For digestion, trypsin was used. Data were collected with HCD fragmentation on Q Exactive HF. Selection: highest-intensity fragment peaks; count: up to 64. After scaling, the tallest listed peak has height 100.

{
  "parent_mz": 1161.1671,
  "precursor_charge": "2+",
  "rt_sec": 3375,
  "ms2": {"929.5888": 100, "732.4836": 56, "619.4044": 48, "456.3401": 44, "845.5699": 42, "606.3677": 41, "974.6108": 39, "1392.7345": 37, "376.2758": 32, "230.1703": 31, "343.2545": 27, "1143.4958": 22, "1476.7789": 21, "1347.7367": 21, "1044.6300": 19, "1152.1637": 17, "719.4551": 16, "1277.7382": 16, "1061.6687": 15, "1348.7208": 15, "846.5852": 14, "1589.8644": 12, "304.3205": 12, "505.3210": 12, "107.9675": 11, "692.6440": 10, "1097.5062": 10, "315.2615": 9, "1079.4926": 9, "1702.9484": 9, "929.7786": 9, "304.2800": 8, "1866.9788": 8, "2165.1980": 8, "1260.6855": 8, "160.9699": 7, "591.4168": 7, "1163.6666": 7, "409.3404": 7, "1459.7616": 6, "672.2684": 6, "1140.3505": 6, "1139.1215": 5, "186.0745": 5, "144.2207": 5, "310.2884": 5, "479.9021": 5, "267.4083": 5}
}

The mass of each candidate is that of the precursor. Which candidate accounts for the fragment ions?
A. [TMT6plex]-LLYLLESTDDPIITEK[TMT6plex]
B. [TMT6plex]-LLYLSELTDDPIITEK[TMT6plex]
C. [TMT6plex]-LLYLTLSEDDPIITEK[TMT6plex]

Option A, [TMT6plex]-LLYLLESTDDPIITEK[TMT6plex]. The number of matched b and y ions is 19 for A, 15 for B and 14 for C.

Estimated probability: 99%
Peaks accounted for: whole tag 230.1703, a1 315.2615, b1 343.2545, y1 376.2758, b2 456.3401, y2 505.3210, a3 591.4168, y3 606.3677, b3 619.4044, y4 719.4551, b4 732.4836, b5 845.5699, y6 929.5888, b6 974.6108, y7 1044.6300, prec-H2O++ 1152.1637, y9 1260.6855, b9 1277.7382, y10 1347.7367, b10 1392.7345, y11-NH3 1459.7616, y11 1476.7789, y12 1589.8644, y13 1702.9484